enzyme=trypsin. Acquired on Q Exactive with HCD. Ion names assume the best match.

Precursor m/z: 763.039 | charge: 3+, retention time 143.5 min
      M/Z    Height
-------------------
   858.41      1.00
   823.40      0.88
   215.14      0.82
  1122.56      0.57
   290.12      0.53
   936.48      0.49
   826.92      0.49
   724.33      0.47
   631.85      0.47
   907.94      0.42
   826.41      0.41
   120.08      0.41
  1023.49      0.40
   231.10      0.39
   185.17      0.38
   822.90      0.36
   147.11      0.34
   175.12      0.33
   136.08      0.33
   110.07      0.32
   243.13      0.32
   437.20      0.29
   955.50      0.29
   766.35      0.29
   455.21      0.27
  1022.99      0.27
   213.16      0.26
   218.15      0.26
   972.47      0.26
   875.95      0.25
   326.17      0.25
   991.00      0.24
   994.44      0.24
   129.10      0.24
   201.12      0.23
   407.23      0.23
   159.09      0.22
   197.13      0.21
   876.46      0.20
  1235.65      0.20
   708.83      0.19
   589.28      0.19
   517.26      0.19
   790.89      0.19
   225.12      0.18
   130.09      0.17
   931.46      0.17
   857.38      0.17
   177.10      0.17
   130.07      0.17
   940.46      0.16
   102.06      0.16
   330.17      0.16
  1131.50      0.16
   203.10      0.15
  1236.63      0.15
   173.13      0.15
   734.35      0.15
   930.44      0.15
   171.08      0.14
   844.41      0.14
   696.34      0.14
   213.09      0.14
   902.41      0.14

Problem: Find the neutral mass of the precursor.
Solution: The m/z less the proton mass (1.00728), all multiplied by 3, is 2286.095 Da.

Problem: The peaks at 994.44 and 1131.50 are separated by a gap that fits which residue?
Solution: Gap 137.06: histidine (H), residue mass 137.06.

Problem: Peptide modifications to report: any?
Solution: Yes, the peptide has oxidation on M19.

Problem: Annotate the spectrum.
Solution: 102.06 a1+, 110.07 immonium H, 120.08 immonium F, 175.12 y1+, 215.14 a2+, 225.12 b2-H2O+, 243.13 b2+, 326.17 b3-H2O+, 330.17 internal-TEV, 455.21 b4-H2O+, 708.83 y12++, 734.35 y13-CH4SO++, 766.35 y13++, 790.89 y14-CH4SO++, 822.90 y14++, 826.41 y15-CH4SO++, 826.92 y15-CH4SO++ 13C, 857.38 y7+, 858.41 y15++, 875.95 y16-CH4SO++, 907.94 y16++, 930.44 y8-CH4SO+, 972.47 y17++, 994.44 y8+, 1022.99 y18++, 1023.49 y18++ 13C, 1131.50 y9+

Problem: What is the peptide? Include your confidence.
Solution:
#1 ELTEVALDTIAHHTSFEAM(+15.99)R [99%]

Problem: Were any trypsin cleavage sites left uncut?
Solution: Zero missed sites.

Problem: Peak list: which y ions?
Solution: y1, y7, y8, y9, y12, y13, y14, y15, y16, y17 and y18.

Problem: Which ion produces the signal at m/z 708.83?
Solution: The signal at m/z 708.83 corresponds to y12++, namely the last 12 residues (TIAHHTSFEAMR), charge 2+.